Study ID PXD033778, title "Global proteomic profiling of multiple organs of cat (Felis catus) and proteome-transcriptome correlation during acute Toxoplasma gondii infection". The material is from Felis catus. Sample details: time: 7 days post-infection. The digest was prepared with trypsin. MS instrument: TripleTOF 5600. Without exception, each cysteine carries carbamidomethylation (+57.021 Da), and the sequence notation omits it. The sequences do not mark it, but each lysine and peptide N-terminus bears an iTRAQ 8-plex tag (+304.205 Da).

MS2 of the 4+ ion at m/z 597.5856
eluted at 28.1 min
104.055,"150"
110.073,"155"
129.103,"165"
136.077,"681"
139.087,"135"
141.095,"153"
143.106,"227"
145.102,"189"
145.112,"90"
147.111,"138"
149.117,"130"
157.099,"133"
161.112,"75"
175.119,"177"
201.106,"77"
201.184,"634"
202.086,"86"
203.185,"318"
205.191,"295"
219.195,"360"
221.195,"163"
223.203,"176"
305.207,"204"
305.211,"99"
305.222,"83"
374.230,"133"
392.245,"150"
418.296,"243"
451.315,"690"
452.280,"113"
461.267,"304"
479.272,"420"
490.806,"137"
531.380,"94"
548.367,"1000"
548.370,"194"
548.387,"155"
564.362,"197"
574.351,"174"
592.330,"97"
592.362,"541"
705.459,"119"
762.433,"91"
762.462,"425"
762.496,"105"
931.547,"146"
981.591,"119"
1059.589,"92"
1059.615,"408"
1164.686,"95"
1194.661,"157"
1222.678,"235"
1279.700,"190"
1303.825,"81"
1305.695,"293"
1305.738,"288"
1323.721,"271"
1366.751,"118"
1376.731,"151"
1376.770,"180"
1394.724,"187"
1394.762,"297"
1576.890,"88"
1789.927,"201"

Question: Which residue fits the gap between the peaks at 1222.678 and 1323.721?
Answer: They sit 101.043 apart, and that matches threonine (T) (residue mass 101.048).

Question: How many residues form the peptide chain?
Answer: Its length is 15 residues.

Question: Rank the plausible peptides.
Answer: IIRDEQYTALSNMPK, 99%

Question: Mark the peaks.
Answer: imm M = 104.055; imm Y = 136.077; tag ion = 305.211; b1 = 418.296; y1 = 451.315; b2 = 531.380; y2 = 548.370; b5 = 931.547; b6 = 1059.615; b7 = 1222.678; b8-H2O = 1305.695; b8 = 1323.721; b9-H2O = 1376.731; b9 = 1394.762; b11-H2O = 1576.890

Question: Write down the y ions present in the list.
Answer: y1 and y2.

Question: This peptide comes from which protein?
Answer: Leucyl and cystinyl aminopeptidase (LNPEP, A0ABI7WLQ8), residues 322 to 336.

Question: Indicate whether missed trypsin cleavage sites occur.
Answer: It contains 1, located after R3.

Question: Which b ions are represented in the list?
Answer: b1, b2, b5, b6, b7, b8 and b9.